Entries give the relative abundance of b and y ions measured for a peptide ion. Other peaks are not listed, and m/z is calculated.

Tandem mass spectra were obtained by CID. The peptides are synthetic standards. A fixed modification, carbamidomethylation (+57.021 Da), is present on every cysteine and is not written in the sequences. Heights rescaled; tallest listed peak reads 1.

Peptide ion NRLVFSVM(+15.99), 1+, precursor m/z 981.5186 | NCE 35
(384.235 0.020) "b3"
(483.304 0.050) "b4"
(499.222 0.020) "y4"
(598.291 0.020) "y5"
(630.372 0.050) "b5"
(717.404 0.150) "b6"
(816.473 1.000) "b7"
(867.476 0.040) "y7"

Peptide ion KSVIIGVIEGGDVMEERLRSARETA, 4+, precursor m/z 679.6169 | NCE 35
(353.872 0.061) "y9^3+"
(396.886 0.030) "y10^3+"
(516.603 0.333) "y13^3+"
(530.305 0.030) "y9^2+"
(541.371 0.030) "b5"
(592.960 0.061) "y16^3+"
(594.826 0.061) "y10^2+"
(635.974 0.061) "y17^3+"
(706.692 0.030) "y19^3+"
(725.699 1.000) "y20^3+"
(763.394 0.939) "y21^3+"
(774.402 0.091) "y13^2+"
(801.088 0.818) "y22^3+"
(834.111 0.909) "y23^3+"
(888.937 0.151) "y16^2+"
(953.458 0.091) "y17^2+"
(1010.000 0.091) "y18^2+"
(1088.045 0.121) "y20^2+"
(1144.587 0.061) "y21^2+"

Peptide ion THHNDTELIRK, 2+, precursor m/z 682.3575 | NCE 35
(303.214 0.070) "y2"
(380.240 0.010) "y6^2+"
(416.298 0.200) "y3"
(418.170 0.060) "b7^2+"
(494.775 0.050) "y8^2+"
(529.382 0.380) "y4"
(835.333 1.000) "b7"
(948.417 0.390) "b8"
(1061.501 0.130) "b9"
(1217.602 0.010) "b10"

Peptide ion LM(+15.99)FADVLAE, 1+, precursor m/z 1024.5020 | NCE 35
(408.195 0.010) "b3"
(479.232 0.020) "b4"
(546.277 0.030) "y5"
(594.259 0.100) "b5"
(617.314 0.040) "y6"
(693.328 0.430) "b6"
(764.383 0.240) "y7"
(806.412 0.850) "b7"
(877.449 1.000) "b8"

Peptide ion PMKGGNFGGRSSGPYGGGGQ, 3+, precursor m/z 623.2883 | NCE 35
(204.098 0.020) "y2"
(261.119 0.030) "y3"
(293.144 0.010) "b6^2+"
(318.141 0.020) "y4"
(357.195 0.030) "b3"
(375.162 0.090) "y5"
(471.238 0.010) "b5"
(501.751 0.040) "b10^2+"
(538.226 0.030) "y6"
(545.267 0.030) "b11^2+"
(568.758 0.080) "y13^2+"
(585.281 0.060) "b6"
(588.783 0.120) "b12^2+"
(617.293 0.080) "b13^2+"
(635.278 0.030) "y7"
(665.820 0.030) "b14^2+"
(692.300 0.050) "y8"
(727.824 0.020) "y16^2+"
(732.350 0.020) "b7"
(747.351 0.720) "b15^2+"
(756.335 0.060) "y17^2+"
(775.862 0.350) "b16^2+"
(779.332 0.020) "y9"
(789.371 0.030) "b8"
(804.373 0.340) "b17^2+"
(820.382 0.040) "y18^2+"
(832.884 0.440) "b18^2+"
(861.394 1.000) "b19^2+"
(866.364 0.020) "y10"
(885.902 0.020) "y19^2+"

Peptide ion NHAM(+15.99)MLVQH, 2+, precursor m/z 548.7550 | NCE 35
(156.077 0.133) "y1"
(235.594 0.022) "b4^2+"
(248.648 0.133) "y4^2+"
(252.109 0.556) "b2"
(284.135 0.111) "y2"
(323.146 0.156) "b3"
(357.657 0.044) "b6^2+"
(383.204 0.289) "y3"
(387.685 0.044) "y6^2+"
(407.191 0.067) "b7^2+"
(470.182 0.156) "b4"
(471.220 0.067) "b8^2+"
(491.733 0.645) "y8^2+"
(496.288 0.289) "y4"
(601.222 0.111) "b5"
(627.328 0.111) "y5"
(714.306 0.444) "b6"
(774.364 0.333) "y6"
(813.375 0.578) "b7"
(845.401 1.000) "y7"
(941.433 0.978) "b8"

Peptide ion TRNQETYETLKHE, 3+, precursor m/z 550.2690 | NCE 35
(186.603 0.021) "b3^2+"
(258.156 0.149) "b2"
(263.653 0.043) "y4^2+"
(285.119 0.532) "y2"
(314.177 0.213) "y5^2+"
(315.154 0.085) "b5^2+"
(365.678 0.192) "b6^2+"
(372.199 0.170) "b3"
(378.698 0.192) "y6^2+"
(413.214 0.319) "y3"
(447.209 0.149) "b7^2+"
(460.230 0.319) "y7^2+"
(500.258 0.362) "b4"
(510.753 0.617) "y8^2+"
(511.731 0.319) "b8^2+"
(526.298 0.575) "y4"
(562.254 0.085) "b9^2+"
(575.275 0.192) "y9^2+"
(618.796 0.064) "b10^2+"
(627.346 0.979) "y5"
(629.300 1.000) "b5"
(639.304 0.106) "y10^2+"
(682.844 0.043) "b11^2+"
(696.326 0.149) "y11^2+"
(730.348 0.979) "b6"
(751.373 0.787) "b12^2+"
(756.389 0.851) "y6"
(774.376 0.064) "y12^2+"
(893.411 0.319) "b7"
(919.452 0.319) "y7"
(1020.500 0.128) "y8"
(1022.454 0.192) "b8"
(1123.501 0.043) "b9"
(1236.585 0.085) "b10"